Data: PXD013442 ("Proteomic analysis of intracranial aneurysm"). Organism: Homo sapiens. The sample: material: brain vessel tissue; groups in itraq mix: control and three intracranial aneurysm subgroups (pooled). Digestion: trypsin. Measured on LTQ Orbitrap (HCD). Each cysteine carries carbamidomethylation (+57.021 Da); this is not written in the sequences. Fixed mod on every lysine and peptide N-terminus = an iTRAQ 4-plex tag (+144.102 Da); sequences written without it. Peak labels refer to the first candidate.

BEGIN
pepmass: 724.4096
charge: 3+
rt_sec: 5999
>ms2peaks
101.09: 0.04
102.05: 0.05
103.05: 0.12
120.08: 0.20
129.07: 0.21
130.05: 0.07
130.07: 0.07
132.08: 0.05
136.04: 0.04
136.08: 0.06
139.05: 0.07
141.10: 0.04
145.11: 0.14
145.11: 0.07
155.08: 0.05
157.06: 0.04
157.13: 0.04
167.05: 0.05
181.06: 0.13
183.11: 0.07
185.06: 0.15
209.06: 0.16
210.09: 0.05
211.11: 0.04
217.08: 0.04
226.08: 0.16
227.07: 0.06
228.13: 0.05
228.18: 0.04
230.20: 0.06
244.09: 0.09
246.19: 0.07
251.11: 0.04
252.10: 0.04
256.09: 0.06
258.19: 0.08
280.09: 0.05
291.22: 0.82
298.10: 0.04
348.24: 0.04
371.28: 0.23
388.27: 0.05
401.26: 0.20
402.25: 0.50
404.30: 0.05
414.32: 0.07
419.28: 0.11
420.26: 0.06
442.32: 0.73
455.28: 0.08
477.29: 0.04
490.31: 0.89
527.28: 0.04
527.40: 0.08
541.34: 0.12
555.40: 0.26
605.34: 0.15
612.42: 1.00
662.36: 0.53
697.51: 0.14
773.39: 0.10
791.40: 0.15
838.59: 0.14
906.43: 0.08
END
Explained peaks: 291.22 [y1], 419.28 [y2], 490.31 [y3], 605.34 [y4], 662.36 [y5], 791.40 [y6], 906.43 [y7], 258.19 [b1], 371.28 [b2], 442.32 [b3], 555.40 [b4], 612.42 [b5], 838.59 [b7], 401.26 [y2-H2O], 402.25 [y2-NH3], 773.39 [y6-H2O], 230.20 [a1], 414.32 [a3], 527.40 [a4], 226.08 [internal NE-H2O], 228.13 [internal IN], 244.09 [internal NE], 102.05 [imm E], 145.11 [cleaved tag]
Likeliest peptide: ILAIGLINEALDEGDAQK, 99%
Modified residues: only the fixed ones
Molecular formula: C90[13C]6H163N23[15N]2O31
Monoisotopic mass: 2170.2089 Da
Precursor error: -0.9 ppm
Matched intensity: 70%
Bonds covered: 13 of 17
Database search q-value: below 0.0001
Source protein: Ras GTPase-activating-like protein IQGAP1 (IQGAP1, P46940)
Taxon: Homo sapiens
Neutral mass: 2170.207 Da